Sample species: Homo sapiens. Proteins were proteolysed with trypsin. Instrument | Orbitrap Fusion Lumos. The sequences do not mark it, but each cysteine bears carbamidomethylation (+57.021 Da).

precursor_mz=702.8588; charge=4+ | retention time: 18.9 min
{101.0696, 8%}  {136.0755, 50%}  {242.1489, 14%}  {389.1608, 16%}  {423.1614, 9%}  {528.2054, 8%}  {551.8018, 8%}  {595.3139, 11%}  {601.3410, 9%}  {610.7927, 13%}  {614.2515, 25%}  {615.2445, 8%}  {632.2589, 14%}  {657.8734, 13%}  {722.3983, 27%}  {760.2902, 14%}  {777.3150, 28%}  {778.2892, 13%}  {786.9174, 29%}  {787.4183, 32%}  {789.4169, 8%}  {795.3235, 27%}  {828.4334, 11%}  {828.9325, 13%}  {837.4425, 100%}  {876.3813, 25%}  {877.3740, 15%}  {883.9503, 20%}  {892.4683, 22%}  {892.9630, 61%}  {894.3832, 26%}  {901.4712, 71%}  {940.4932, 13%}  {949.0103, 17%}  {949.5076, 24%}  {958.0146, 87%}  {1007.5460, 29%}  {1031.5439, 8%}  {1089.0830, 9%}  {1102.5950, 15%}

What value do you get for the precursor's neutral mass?
2807.406 Da, from (m/z − 1.00728) × 4.

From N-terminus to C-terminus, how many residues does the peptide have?
Peptide length = 25 residues.

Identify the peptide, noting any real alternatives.
QGGSQSSYVLQTEELVANKQQRETK
Match probability: 0.99

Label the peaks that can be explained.
101.0696 (a(1)); 136.0755 (imm Y); 242.1489 (int LQ); 528.2054 (b(6)-NH3); 551.8018 (y(9)++); 601.3410 (y(10)++); 614.2515 (b(7)-H2O); 632.2589 (b(7)); 657.8734 (y(11)++); 722.3983 (y(12)++); 777.3150 (b(8)-H2O); 778.2892 (b(8)-NH3); 786.9174 (y(13)++); 787.4183 (y(13)++ iso1); 789.4169 (y(6)); 795.3235 (b(8)); 828.4334 (y(14)-H2O++); 828.9325 (y(14)-NH3++); 837.4425 (y(14)++); 876.3813 (b(9)-H2O); 877.3740 (b(9)-NH3); 892.4683 (y(15)-H2O++); 892.9630 (y(15)-NH3++); 894.3832 (b(9)); 901.4712 (y(15)++); 949.0103 (y(16)-H2O++); 949.5076 (y(16)-NH3++); 958.0146 (y(16)++); 1007.5460 (y(17)++); 1031.5439 (y(8)); 1089.0830 (y(18)++); 1102.5950 (y(9))

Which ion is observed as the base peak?
m/z 837.4425 is y(14)++: the last 14 residues (TEELVANKQQRETK), charge 2+.